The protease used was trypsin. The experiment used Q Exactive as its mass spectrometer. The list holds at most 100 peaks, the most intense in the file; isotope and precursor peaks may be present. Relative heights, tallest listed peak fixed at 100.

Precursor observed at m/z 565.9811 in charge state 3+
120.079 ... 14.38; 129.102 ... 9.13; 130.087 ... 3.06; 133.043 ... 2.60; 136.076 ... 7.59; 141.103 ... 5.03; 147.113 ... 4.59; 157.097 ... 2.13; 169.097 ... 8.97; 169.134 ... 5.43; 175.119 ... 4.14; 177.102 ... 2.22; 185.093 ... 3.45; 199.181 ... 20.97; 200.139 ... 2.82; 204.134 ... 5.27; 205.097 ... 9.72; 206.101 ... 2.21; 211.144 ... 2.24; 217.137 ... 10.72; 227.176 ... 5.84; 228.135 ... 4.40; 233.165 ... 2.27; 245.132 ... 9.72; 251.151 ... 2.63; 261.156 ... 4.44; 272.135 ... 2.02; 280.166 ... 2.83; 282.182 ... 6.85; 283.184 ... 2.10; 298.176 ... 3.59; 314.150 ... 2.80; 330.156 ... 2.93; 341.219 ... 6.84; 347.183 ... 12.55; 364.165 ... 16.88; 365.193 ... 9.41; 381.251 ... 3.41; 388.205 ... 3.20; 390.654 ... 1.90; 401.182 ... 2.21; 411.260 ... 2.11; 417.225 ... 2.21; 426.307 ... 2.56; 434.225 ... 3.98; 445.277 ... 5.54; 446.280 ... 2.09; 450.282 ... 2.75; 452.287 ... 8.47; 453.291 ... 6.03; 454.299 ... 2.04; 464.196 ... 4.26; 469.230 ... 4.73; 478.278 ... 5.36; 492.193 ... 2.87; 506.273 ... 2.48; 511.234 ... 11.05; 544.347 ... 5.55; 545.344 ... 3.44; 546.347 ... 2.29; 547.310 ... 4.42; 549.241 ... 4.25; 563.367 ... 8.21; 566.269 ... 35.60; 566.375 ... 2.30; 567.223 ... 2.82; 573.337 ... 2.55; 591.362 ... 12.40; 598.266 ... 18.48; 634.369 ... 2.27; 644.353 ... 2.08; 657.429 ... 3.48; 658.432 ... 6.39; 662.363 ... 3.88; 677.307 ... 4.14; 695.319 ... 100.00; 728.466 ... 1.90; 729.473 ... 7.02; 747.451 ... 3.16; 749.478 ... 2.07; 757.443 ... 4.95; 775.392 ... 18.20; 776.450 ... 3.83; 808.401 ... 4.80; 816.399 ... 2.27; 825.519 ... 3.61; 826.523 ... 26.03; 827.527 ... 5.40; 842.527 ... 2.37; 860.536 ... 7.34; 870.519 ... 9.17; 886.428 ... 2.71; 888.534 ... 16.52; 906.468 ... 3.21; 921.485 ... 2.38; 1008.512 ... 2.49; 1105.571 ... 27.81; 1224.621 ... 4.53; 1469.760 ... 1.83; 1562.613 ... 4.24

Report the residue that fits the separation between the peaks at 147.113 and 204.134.
A residue mass of 57.021, that of glycine (G), matches the observed gap of 57.021.

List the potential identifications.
{"IINIHPSLIPSFC(cam)GK": "99%"}

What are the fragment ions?
147.11 = y1, 204.13 = y2, 364.17 = y3, 511.23 = y4, 598.27 = y5, 695.32 = y6, 808.40 = y7, 921.49 = y8, 1008.51 = y9, 1105.57 = y10, 1469.76 = y13, 227.18 = b2, 341.22 = b3, 454.30 = b4, 591.36 = b5, 888.53 = b8, 129.10 = y1-H2O, 130.09 = y1-NH3, 677.31 = y6-H2O, 1224.62 = y11-H2O, 757.44 = b7-H2O, 870.52 = b8-H2O, 199.18 = a2, 426.31 = a4, 563.37 = a5, 860.54 = a8, 157.10 = internal-PS-CO, 185.09 = internal-PS, 200.14 = internal-IN-CO, 211.14 = internal-IP, 228.14 = internal-IN, 251.15 = internal-IH, 280.17 = internal-PSL-H2O, 298.18 = internal-PSL, 365.19 = internal-NIH, 411.26 = internal-PSLI, 478.28 = internal-INIH, 492.19 = internal-PSFC(cam), 120.08 = F immonium, 133.04 = C(cam) immonium
Another precursor seems to contribute: FGVPAIVAINK [z=2] - 205.10 = b2, 261.16 = y2, 445.28 = y4, 544.35 = y5, 657.43 = y6, 728.47 = y7, 825.52 = y8